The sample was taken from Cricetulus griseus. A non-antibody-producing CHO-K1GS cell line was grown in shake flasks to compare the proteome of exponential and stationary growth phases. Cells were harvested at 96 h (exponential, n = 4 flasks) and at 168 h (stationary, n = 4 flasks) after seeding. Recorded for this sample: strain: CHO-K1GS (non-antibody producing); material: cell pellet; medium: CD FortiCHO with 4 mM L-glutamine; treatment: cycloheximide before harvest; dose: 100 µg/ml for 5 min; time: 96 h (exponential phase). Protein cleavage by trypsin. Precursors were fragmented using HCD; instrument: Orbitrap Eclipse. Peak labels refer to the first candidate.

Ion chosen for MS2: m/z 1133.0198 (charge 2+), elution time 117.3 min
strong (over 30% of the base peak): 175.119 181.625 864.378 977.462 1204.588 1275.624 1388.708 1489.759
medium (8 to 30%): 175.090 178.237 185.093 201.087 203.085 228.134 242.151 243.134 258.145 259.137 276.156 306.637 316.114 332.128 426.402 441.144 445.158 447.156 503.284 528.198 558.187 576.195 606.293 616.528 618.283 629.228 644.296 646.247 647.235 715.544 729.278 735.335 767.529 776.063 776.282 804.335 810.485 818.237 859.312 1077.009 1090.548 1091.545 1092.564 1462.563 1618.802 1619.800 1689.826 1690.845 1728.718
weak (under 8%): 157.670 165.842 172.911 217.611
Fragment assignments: y2 +EK (276.156), y5 +GGL (503.284), y6 +C (606.293), y7 +E (735.335), y8 +E (864.378), y9 +I (977.462), y10 +L (1090.548), y11 +N (1204.588), y12 +A (1275.624), y13 +I (1388.708), y14 +T (1489.759), y15 +E (1618.802), y16 +A (1689.826), b2 +MA (203.085), b3 +E (332.128), b4 +D (447.156), b5 +E (576.195), b6 +A (647.235), b7 +E (776.282), y2-H2O (258.145), b5-H2O (558.187), b6-H2O (629.228), b8-H2O (859.312), a2 (175.090), internal-AE (201.087), internal-NL (228.134), internal-IE (243.134), internal-AED (316.114), internal-AEDE (445.158), y15 isotope (1619.800)
First choice: MAEDEAETIANLIEECGGLEK
Conf.: firm
Intensity explained: 58%
Protein: Karyopherin subunit alpha 4 (Kpna4, A0A8C2MDQ4)
Residues: 536-556
Taxon: Cricetulus griseus
Observed mass: 2264.025 Da
Order not shown by the fragments: M1-A2, G17-L19, E20-K21